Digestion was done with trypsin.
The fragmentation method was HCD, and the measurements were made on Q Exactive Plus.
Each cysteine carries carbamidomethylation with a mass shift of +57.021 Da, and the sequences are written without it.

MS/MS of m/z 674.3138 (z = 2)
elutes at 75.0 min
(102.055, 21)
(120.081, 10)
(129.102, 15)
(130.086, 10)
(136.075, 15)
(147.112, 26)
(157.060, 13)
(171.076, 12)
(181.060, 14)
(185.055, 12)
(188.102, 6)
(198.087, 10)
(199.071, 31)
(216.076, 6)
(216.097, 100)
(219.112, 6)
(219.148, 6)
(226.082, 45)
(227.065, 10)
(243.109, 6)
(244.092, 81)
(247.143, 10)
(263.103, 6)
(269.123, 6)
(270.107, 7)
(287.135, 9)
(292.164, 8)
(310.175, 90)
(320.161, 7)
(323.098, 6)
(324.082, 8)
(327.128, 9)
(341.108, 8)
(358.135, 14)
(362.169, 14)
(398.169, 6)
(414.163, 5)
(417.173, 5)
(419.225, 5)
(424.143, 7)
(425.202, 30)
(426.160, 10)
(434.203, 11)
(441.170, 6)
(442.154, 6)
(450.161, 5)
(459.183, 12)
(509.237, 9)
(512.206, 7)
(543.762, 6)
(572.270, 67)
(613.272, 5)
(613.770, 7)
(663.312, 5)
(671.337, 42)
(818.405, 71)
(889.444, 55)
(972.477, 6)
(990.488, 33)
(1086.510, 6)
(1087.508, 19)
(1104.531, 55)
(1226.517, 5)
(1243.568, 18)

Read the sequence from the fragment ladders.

The neutral mass calculated from the precursor m/z 674.3138 and charge 2+ is 1346.613 Da.

Starting from water plus a proton (19.018), the y series reads from the C-terminus:
y1 147.112: +128.094 = K
y2 310.175: +163.063 = Y
y3 425.202: +115.027 = D
y4 572.270: +147.068 = F
y5 671.337: +99.067 = V
y6 818.405: +147.068 = F
y7 889.444: +71.039 = A
y8 990.488: +101.044 = T
y9 1104.531: +114.043 = N
The last y ion falls 243.09 short of MH+, which corresponds to perhaps D + Q, or E + N, or G + W (order unknown)

b ladder as read from the N-terminus, with a proton (1.007) as the base:
b2 244.092: +243.085 = perhaps D + Q, or E + N, or G + W (order unknown)
b3 358.135: +114.043 = N
b4 459.183: +101.048 = T

Result: <gap 243.085>NTAFVFDYK, incomplete where a mass is shown.

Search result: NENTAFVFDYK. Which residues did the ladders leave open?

The gap of 243.085 is NE, calculated 243.086.
The whole peptide comes to 1346.614 Da, against 1346.613 measured.

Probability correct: 0.99
Fragment matches:
immonium E	102.06
immonium F	120.08
y1-H2O	129.10
y1-NH3	130.09
immonium Y	136.08
y1	147.11
a2	216.10
int AF	219.11
int FV-CO	219.15
b2-H2O	226.08
b2-NH3	227.07
b2	244.09
int FV	247.14
int FD	263.10
int NTA-H2O	269.12
int NTA	287.14
y2-H2O	292.16
y2	310.18
int TAF	320.16
b3-NH3	341.11
b3	358.14
int VFD	362.17
int TAFV	419.23
y3	425.20
int NTAF	434.20
b4-H2O	441.17
b4-NH3	442.15
b4	459.18
int FVFD	509.24
b5-H2O	512.21
y9-H2O++	543.76
y4	572.27
y5	671.34
y6	818.41
y7	889.44
y8-H2O	972.48
y8	990.49
y9-NH3	1087.51
y9	1104.53